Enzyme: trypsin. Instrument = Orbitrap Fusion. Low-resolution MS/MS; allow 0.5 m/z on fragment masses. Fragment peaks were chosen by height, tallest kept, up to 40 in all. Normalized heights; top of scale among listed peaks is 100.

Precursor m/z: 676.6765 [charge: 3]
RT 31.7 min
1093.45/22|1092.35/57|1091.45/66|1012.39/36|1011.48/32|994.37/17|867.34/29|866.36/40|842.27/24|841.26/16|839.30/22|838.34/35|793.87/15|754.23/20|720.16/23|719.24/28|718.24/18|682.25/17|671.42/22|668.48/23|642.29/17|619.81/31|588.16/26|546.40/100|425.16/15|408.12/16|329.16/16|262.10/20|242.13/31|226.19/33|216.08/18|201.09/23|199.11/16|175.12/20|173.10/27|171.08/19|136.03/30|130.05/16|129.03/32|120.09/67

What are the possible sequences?
LSQNFSLFPQFMYHLR (99%)

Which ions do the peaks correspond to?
{"120.09": "imm. F", "136.03": "imm. Y", "173.10": "a(2)", "175.12": "y(1)", "201.09": "b(2)", "329.16": "b(3)", "408.12": "y(3)-17", "425.16": "y(3)", "546.40": "y(8)^2", "588.16": "y(4)", "619.81": "y(9)^2", "719.24": "y(5)", "866.36": "y(6)", "994.37": "y(7)", "1091.45": "y(8)", "1092.35": "y(8) isotope"}

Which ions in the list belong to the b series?
b2 and b3.

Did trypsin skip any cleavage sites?
None present.

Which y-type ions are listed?
y1, y3, y4, y5, y6, y7, y8 and y9.